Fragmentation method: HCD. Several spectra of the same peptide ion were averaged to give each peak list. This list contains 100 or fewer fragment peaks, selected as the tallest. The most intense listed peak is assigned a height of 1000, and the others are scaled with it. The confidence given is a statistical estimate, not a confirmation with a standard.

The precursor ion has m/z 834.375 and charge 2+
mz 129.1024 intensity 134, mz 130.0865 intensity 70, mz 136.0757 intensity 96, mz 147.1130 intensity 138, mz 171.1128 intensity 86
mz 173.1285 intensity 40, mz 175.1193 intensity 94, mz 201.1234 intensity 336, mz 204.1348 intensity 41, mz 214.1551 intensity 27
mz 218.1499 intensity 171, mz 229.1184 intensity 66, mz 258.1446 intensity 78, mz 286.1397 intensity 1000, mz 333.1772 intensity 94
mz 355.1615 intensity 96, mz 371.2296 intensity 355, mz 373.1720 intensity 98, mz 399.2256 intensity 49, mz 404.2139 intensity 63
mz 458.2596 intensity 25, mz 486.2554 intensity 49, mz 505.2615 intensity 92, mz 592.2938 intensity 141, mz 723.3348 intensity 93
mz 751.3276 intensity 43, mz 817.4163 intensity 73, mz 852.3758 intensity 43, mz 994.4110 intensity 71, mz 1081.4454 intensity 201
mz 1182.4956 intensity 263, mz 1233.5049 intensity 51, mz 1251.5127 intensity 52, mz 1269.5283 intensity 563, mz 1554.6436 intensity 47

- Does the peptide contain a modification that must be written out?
  Yes, list formylation on S7.

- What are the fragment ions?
  147.11 y1; 218.15 y2; 333.18 y3; 404.21 y4; 505.26 y5; 592.29 y6; 723.33 y7; 852.38 y8; 1081.45 y10; 1182.50 y11; 1269.53 y12; 171.11 b2; 286.14 b3; 399.23 b4; 486.26 b5; 129.10 y1-H2O; 130.09 y1-NH3; 201.12 y2-NH3; 1251.51 y12-H2O; 258.14 a3; 371.23 a4; 458.26 a5; 229.12 DI internal; 373.17 GDIS internal

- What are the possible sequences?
  IGDISTS(+27.99)NEMSTADAK [0.95]